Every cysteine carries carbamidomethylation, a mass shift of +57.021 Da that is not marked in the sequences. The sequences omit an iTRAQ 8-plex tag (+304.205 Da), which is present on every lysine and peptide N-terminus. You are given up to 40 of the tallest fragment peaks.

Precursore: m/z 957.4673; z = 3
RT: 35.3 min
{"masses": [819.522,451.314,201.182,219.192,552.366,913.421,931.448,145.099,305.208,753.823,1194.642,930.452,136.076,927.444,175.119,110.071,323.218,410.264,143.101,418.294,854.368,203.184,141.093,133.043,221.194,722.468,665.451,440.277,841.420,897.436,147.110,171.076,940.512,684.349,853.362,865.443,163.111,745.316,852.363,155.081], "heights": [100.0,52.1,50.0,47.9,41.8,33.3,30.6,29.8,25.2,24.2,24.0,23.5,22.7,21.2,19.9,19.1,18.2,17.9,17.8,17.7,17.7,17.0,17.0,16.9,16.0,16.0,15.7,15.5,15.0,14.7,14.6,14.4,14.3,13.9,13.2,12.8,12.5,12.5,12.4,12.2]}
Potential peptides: {"TYDNDCSFQAAVCTNPGLTK": "90%"}
PTMs: only the fixed ones
Calculated mass: 2869.3836 Da
Mass error: -1.2 ppm
Bonds covered: 8 of 19
Protein match: Kazal-type proteinase inhibitor (Q673H2)
Position in protein: 143-162
Organism: Penaeus vannamei
Stretches of unproven order: T1-D3, N4-D5, C6-V12, C13-N15
Fragment matches:
  133.043 imm(C(cam))
  136.076 imm(Y)
  410.264 y5++
  451.314 y1
  552.366 y2
  665.451 y3
  684.349 b3
  722.468 y4
  819.522 y5
  913.421 b5
  1194.642 y8

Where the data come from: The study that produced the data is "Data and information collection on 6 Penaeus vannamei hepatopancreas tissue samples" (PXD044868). This sample is of Penaeus vannamei origin. Experimental condition: material: hepatopancreas; treatment: white spot syndrome virus infection; time: 12 h post infection. The proteins had been digested by trypsin. Tandem mass spectra were obtained on Q Exactive HF.